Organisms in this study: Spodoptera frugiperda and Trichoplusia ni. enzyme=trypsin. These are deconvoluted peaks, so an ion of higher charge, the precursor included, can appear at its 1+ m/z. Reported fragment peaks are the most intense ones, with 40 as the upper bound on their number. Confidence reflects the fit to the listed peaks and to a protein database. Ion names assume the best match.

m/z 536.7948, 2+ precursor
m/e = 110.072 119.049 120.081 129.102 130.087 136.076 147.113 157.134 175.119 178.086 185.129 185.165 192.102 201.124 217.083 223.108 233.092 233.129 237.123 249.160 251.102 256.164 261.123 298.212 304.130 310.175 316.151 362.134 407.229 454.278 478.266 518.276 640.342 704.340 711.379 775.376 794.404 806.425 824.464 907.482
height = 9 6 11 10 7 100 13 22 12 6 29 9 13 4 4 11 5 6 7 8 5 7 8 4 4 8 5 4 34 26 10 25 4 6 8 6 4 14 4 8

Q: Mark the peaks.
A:
- 157.134: a_2+
- 175.119: y_1+
- 185.129: b_2+
- 256.164: internal ALA
- 298.212: b_3+
- 454.278: y_4-CH4SO+
- 518.276: y_4+
- 640.342: y_6-CH4SO+
- 704.340: y_6+
- 711.379: y_7-CH4SO+
- 775.376: y_7+
- 824.464: y_8-CH4SO+

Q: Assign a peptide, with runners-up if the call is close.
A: LALAADPM(ox)VR
Certainty: 99%
Could also be: nothing close

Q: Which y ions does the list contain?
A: y1, y4, y6 and y7.

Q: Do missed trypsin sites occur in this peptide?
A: Zero missed sites.

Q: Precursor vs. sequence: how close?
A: The calculated m/z comes out at 536.7946, for an error of +0.4 ppm.

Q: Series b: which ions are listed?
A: b2 and b3.